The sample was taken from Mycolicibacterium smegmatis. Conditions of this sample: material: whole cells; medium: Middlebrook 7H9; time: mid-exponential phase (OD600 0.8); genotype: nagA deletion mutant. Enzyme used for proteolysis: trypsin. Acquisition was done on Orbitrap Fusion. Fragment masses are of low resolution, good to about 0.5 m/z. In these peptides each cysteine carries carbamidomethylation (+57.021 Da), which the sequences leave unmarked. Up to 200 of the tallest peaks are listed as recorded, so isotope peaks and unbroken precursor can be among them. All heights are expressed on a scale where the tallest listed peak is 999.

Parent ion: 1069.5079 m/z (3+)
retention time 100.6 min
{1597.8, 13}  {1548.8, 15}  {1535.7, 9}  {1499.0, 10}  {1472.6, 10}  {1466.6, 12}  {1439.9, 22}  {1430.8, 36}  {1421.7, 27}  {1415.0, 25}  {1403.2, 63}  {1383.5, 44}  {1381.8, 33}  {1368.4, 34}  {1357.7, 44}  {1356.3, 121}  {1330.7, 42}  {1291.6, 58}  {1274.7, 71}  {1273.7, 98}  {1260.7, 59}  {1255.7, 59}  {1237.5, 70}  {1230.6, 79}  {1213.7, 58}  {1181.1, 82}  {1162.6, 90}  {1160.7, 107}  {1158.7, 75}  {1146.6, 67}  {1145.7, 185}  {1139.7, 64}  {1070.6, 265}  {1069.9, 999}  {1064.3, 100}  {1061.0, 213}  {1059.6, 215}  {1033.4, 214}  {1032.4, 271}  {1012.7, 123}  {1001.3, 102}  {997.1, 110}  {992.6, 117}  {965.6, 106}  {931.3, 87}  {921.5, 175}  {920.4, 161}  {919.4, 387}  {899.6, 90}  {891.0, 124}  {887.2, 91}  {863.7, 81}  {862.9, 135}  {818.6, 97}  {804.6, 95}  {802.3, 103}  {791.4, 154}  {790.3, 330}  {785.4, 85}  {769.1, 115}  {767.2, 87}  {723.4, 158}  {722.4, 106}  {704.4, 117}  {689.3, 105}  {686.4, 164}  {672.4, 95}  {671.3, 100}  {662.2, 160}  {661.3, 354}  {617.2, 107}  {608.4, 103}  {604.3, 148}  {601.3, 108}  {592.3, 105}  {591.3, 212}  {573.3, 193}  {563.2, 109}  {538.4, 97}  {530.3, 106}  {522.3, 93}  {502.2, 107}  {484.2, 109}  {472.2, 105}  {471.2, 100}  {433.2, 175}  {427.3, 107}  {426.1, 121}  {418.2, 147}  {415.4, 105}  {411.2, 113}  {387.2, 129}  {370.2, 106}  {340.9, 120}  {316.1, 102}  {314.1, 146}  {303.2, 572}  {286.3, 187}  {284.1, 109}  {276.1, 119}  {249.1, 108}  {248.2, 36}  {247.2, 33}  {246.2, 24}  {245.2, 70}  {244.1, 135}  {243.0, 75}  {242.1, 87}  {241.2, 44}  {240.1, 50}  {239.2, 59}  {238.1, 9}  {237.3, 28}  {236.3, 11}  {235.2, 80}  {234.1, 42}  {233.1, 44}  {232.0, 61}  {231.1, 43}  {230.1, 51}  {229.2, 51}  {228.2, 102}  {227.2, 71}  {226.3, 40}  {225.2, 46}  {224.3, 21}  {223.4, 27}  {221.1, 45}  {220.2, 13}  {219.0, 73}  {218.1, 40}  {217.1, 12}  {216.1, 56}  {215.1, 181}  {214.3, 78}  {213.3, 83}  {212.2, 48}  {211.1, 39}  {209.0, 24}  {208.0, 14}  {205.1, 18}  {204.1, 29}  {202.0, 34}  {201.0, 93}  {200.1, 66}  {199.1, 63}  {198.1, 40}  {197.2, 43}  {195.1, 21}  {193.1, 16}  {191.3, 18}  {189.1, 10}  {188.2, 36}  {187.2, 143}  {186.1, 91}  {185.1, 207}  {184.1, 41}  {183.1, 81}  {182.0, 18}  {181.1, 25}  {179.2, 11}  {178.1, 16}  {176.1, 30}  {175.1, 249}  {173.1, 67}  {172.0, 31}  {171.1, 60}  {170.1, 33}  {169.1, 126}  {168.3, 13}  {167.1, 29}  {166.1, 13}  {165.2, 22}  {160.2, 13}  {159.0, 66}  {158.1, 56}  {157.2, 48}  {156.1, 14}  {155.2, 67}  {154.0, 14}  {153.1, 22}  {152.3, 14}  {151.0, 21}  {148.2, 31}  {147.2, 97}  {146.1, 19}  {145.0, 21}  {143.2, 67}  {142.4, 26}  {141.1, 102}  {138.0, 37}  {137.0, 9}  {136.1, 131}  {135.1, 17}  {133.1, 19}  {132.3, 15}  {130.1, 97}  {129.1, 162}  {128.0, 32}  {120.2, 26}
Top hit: TLAM(+15.99)SAIVGGALGDEAGQQM(+15.99)QLLEEGWDQR (confidence 0.99)
PTMs: oxidation on M4 and oxidation on M20; Theoretical neutral mass: 3205.5020 Da; Share of listed intensity explained: 28%; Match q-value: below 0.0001; Protein's organism: Mycolicibacterium smegmatis
Fragment ions: y1-NH3 158.1, imm W 159.0, y1 175.1, b2-H2O 197.2, b2 215.1, b3 286.3, y2 303.2, y3 418.2, b4 433.2, b5-H2O 502.2, b6-H2O or y9^2+ 573.3, b6 591.3, b6 iso1 592.3, y4 604.3, y5 661.3, y5 iso1 662.2, b7 704.4, b8-H2O 785.4, y6 790.3, y6 iso1 791.4, y7 919.4, y7 iso1 920.4, y8 1032.4, y8 iso1 1033.4, y20^2+ or y9 1145.7, b14 or y10 1273.7, y12 1548.8